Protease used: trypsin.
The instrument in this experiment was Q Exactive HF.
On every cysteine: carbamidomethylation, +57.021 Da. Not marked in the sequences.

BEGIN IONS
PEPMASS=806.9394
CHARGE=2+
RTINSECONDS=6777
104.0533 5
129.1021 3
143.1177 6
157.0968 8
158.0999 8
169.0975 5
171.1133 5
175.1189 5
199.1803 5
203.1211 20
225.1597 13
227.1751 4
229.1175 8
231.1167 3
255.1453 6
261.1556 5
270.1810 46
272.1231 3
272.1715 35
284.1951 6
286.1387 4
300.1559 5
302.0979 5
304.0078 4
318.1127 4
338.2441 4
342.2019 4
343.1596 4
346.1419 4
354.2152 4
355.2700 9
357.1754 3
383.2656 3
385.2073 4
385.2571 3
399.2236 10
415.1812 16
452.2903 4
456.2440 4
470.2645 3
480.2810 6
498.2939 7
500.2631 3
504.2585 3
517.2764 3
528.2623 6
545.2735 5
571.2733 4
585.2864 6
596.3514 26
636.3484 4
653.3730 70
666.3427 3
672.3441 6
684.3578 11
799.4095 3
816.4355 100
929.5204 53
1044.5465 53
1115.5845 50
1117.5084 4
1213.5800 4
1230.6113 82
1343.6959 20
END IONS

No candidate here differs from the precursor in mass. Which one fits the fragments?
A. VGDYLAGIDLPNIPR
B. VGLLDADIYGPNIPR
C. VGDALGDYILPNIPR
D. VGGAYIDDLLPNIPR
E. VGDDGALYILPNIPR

It is B, VGLLDADIYGPNIPR.

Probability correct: 99%
Annotation:
* 129.1021 = a2
* 143.1177 = GL-CO internal
* 157.0968 = b2
* 171.1133 = GL internal
* 175.1189 = y1
* 199.1803 = LL-CO internal
* 227.1751 = LL internal
* 229.1175 = LD internal
* 255.1453 = y2-NH3
* 270.1810 = b3
* 272.1715 = y2
* 284.1951 = GLL internal
* 300.1559 = LDA internal
* 302.0979 = DAD internal
* 342.2019 = LLD internal
* 355.2700 = a4
* 383.2656 = b4
* 385.2571 = y3
* 399.2236 = GLLD internal
* 415.1812 = LDAD internal
* 480.2810 = b5-H2O
* 498.2939 = b5
* 596.3514 = y5
* 636.3484 = y6-NH3
* 653.3730 = y6
* 666.3427 = b7-H2O
* 684.3578 = b7
* 799.4095 = y7-NH3
* 816.4355 = y7
* 929.5204 = y8
* 1044.5465 = y9
* 1115.5845 = y10
* 1213.5800 = y11-NH3
* 1230.6113 = y11
* 1343.6959 = y12